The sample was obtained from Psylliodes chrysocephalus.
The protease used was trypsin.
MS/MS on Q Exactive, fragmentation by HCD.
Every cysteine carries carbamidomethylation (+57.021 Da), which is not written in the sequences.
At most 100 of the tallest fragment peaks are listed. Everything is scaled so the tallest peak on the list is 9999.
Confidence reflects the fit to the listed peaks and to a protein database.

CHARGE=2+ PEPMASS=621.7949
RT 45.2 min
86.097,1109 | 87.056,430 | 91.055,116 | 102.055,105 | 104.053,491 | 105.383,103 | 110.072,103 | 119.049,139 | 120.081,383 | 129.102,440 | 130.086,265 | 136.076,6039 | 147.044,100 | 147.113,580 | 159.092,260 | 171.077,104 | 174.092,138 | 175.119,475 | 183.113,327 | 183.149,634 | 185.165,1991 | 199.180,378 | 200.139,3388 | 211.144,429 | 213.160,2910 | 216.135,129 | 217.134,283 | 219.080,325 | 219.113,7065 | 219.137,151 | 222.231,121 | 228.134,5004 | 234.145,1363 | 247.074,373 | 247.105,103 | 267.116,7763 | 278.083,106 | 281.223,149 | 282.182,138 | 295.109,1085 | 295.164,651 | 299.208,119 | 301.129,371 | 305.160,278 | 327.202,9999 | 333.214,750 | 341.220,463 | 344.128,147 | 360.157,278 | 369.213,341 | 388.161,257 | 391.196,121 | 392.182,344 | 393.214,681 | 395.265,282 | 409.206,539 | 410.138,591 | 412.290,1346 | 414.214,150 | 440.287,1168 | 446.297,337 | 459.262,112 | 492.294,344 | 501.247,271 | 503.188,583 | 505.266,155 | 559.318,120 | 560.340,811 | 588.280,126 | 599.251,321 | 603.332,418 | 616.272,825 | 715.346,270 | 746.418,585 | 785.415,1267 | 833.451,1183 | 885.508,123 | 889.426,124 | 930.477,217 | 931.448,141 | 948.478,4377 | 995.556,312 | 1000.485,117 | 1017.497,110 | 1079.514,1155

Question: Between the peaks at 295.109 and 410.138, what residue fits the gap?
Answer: The peaks are 115.029 apart, matching aspartate (D) with residue mass 115.027.

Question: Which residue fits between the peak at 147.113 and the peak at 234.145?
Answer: The interval measures 87.032 and matches serine (S), residue mass 87.032.

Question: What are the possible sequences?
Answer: YMDSWNLVSK, 99%

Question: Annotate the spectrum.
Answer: 86.097 is Imm-L/I, 87.056 is Imm-N, 104.053 is Imm-M, 129.102 is y(1)-H2O, 130.086 is y(1)-NH3, 136.076 is Imm-Y, 147.113 is y(1), 159.092 is Imm-W, 216.135 is y(2)-H2O, 234.145 is y(2), 267.116 is a(2), 295.109 is b(2), 327.202 is NLV internal, 333.214 is y(3), 388.161 is SWN internal, 410.138 is b(3), 414.214 is WNL internal, 446.297 is y(4), 501.247 is SWNL internal, 503.188 is DSWN internal, 560.340 is y(5), 746.418 is y(6), 833.451 is y(7), 931.448 is y(8)-NH3, 948.478 is y(8), 1079.514 is y(9)

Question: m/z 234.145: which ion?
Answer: m/z 234.145, ion y(2), the last 2 residues (SK), charge 1+.

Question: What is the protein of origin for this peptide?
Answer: Mitochondrial import inner membrane translocase subunit (PSYICH_LOCUS8731, A0A9P0CXS5), residues 66 to 75.

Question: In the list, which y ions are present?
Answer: y1, y2, y3, y4, y5, y6, y7, y8 and y9.